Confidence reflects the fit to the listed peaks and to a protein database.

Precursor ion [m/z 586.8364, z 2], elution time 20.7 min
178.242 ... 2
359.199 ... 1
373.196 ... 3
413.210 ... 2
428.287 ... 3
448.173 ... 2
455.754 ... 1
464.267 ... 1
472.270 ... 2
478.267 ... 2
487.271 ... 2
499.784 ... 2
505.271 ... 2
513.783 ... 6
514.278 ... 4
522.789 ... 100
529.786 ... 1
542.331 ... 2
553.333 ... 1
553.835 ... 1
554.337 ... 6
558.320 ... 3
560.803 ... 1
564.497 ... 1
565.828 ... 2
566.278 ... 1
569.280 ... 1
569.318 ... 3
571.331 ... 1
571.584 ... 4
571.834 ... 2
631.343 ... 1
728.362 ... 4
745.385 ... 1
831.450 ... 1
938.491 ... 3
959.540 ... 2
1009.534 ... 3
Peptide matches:
1. GRNFRNPLAK - 99%
PTMs: none | Molecular formula: C51H85N19O13 | Monoisotopic mass: 1171.6574 Da | Precursor mass error: +0.7 ppm | Matched intensity: 20% | Cleavages seen: 6 of 9 | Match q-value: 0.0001 | Species: Homo sapiens | Observed mass: 1171.658 Da
Identified fragments:
* 428.29 = y4
* 542.33 = y5
* 959.54 = y8
* 558.32 = y9²⁺
* 631.34 = b5
* 745.39 = b6
* 373.20 = b6²⁺
* 478.27 = b8²⁺
* 513.78 = b9²⁺
* 728.36 = b6-NH3
* 413.21 = b7-NH3²⁺
* 938.49 = b8-NH3
* 1009.53 = b9-NH3
* 505.27 = b9-NH3²⁺

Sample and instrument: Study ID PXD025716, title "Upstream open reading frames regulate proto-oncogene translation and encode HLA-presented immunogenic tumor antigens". Sample: Homo sapiens. The peptides were analyzed without enzymatic digestion. Fragmentation mode: CID.